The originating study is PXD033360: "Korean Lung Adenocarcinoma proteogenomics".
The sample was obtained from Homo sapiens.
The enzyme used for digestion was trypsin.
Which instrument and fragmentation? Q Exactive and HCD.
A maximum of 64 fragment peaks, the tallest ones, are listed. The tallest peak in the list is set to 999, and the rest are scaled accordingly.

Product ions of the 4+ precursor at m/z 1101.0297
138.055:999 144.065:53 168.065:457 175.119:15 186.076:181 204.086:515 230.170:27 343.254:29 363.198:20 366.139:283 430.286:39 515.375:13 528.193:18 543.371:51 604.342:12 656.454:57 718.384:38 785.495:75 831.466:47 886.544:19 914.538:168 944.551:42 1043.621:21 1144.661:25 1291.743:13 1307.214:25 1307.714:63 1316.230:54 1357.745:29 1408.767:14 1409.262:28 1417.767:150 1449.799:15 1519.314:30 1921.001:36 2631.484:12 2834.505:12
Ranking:
#1 (tmt)-LSLLEEPGNGTFTVILNQLTSR with an N-glycan of about 1769 Da, composition not settled, taking the precursor as the M+1 isotope peak | 0.90
Precursor neutral mass: 4400.090 Da
Annotation: y1 175.119, y3 363.198, y5 604.342, y6 718.384, y7 831.466, y8 944.551, y9 1043.621, y10 1144.661, y11 1291.743, y13 1449.799, b1 343.254, b2 430.286, b3 543.371, b4 656.454, b5 785.495, b6 914.538, a3 515.375, a6 886.544, HexNAc fragment 138.055, HexNAc fragment 144.065, HexNAc-2H2O 168.065, HexNAc-H2O 186.076, HexNAc 204.086, HexHexNAc 366.139, Hex2HexNAc 528.193, Y0²⁺ 1316.230, Y1²⁺ 1417.767, Y2²⁺ 1519.314, whole tag 230.170